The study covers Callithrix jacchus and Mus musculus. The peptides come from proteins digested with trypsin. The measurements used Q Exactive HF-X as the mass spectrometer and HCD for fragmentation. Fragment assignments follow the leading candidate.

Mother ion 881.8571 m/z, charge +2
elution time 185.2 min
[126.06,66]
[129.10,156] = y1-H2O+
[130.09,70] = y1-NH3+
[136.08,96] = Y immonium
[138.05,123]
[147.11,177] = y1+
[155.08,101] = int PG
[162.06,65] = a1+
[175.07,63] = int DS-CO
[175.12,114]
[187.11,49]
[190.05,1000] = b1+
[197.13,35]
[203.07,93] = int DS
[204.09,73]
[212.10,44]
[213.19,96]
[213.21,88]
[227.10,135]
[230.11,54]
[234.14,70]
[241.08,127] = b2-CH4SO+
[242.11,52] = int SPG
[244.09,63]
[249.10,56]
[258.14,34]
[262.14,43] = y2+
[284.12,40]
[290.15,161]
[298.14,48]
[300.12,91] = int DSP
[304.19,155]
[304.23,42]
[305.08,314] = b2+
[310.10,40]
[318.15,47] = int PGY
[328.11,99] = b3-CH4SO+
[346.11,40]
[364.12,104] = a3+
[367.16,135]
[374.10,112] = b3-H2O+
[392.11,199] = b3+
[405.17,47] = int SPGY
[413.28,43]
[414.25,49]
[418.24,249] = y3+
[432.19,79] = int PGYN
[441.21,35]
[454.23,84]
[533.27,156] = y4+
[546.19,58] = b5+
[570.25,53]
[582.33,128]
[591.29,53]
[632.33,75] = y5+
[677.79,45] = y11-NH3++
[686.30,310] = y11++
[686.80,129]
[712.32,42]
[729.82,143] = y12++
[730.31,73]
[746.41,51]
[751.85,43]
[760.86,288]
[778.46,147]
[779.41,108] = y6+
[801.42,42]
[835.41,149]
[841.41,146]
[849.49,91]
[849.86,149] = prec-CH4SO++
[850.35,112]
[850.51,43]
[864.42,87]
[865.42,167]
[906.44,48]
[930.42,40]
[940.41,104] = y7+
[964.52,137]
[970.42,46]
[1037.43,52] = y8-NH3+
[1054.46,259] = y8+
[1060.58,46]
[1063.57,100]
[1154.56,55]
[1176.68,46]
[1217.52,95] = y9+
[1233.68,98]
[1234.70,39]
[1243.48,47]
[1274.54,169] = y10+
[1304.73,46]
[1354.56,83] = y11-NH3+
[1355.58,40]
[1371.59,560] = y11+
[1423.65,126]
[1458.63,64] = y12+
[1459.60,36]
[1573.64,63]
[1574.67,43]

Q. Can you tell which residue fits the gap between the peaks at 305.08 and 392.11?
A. gap=87.03; residue=serine (S); residue mass=87.03

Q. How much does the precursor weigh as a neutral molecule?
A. 1761.700 Da, found by subtracting 1.00728 from the m/z and multiplying the difference by 2.

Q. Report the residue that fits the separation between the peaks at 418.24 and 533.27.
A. Gap 115.03: aspartate (D), residue mass 115.03.

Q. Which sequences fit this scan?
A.
1. (ac)-M(ox)DSPGYNC(cm)FVDRDK | 0.99
Probably co-isolated: QTAASAGLVDAPVPAPAAR, charge 2, m/z 881.98; its peaks: y1+ 175.12, b2+ 230.11, y4+ 414.25, y6+ 582.33, y8+ 778.46, y9+ 849.49, y10+ 964.52, y12+ 1176.68, y14+ 1304.73